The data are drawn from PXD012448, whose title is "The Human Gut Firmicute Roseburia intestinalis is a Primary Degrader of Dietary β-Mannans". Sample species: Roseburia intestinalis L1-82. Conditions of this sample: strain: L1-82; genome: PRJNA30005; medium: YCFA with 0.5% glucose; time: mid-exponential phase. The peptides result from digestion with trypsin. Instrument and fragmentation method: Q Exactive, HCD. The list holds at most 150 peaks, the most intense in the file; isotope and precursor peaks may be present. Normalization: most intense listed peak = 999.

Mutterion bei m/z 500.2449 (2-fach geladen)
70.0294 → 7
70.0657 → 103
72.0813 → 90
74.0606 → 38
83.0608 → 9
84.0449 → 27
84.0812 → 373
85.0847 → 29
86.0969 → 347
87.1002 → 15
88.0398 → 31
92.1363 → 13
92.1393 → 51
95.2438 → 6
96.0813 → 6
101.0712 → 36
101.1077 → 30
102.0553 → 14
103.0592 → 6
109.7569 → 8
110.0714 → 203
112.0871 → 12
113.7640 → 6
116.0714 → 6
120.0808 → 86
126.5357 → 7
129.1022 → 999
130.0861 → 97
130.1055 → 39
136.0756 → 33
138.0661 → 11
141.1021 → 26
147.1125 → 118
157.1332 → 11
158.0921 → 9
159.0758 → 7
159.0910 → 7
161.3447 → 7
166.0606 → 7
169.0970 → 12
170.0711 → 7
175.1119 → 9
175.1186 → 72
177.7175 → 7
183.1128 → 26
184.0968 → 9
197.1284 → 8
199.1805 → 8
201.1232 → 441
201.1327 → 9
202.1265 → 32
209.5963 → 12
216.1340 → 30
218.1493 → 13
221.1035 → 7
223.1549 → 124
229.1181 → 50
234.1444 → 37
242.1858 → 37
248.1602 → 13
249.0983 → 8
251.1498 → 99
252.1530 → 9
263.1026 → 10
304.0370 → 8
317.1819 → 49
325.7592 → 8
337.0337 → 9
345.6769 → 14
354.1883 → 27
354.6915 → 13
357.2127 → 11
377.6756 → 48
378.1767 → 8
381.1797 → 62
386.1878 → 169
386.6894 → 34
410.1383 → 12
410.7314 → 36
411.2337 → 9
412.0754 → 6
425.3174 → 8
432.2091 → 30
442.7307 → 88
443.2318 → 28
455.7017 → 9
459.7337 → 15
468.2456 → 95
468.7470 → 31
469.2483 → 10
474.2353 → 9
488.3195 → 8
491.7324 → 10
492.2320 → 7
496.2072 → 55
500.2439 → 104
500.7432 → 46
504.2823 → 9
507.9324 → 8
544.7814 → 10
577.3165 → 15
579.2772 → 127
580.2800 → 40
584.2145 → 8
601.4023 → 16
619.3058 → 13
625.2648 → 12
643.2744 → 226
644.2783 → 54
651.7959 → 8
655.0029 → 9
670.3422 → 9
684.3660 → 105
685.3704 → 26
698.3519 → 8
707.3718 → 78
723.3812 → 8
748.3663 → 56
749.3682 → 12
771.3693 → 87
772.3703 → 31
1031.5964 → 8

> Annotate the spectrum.
y1 +K (147.1125), y2 +S (234.1444), y3 +M[+15.9949] (381.1797), y4 +D (496.2072), y5 +F (643.2744), y6 +K (771.3693), y6^2+ (386.1878), y7^2+ +L (442.7307), b2 +DL (229.1181), b3 +K (357.2127), b4 +F (504.2823), b5 +D (619.3058), y1-H2O (129.1022), y1-NH3 (130.0861), y2-H2O (216.1340), y3-CH4SO (317.1819), y4-CH4SO (432.2091), y5-CH4SO (579.2772), y5-H2O (625.2648), y6-CH4SO (707.3718), y6-CH4SO^2+ (354.1883), y6-NH3^2+ (377.6756), y7-CH4SO^2+ (410.7314), a1 (88.0398), a2 (201.1232), prec-CH4SO^2+ (468.2456), prec-NH3^2+ (491.7324), prec^2+ (500.2439), internal-FDM[+15.9949] (410.1383), imm(K-NH3) (84.0812), imm(L/I) (86.0969), imm(K) (101.1077), imm(F) (120.0808), imm(K-NH3) iso1 (85.0847), imm(L/I) iso1 (87.1002), y1-H2O iso1 (130.1055), a2 iso1 (202.1265), y6-CH4SO^2+ iso1 (354.6915), y6-NH3^2+ iso1 (378.1767), y6^2+ iso1 (386.6894), y7-CH4SO^2+ iso1 (411.2337), y7^2+ iso1 (443.2318), prec-CH4SO^2+ iso1 (468.7470), prec-CH4SO^2+ iso2 (469.2483), prec-NH3^2+ iso1 (492.2320), prec^2+ iso1 (500.7432), y5-CH4SO iso1 (580.2800), y5 iso1 (644.2783), y6 iso1 (772.3703)

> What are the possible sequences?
{"DLKFDM[+15.9949]SK": "firm"}

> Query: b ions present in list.
b2, b3, b4 and b5.

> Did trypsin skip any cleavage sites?
1 altogether: after K3.

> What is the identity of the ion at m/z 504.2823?
The signal at m/z 504.2823 corresponds to b4, namely the first 4 residues (DLKF), charge 1+.

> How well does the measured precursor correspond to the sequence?
Calc. m/z 500.2444, error +1.0 ppm.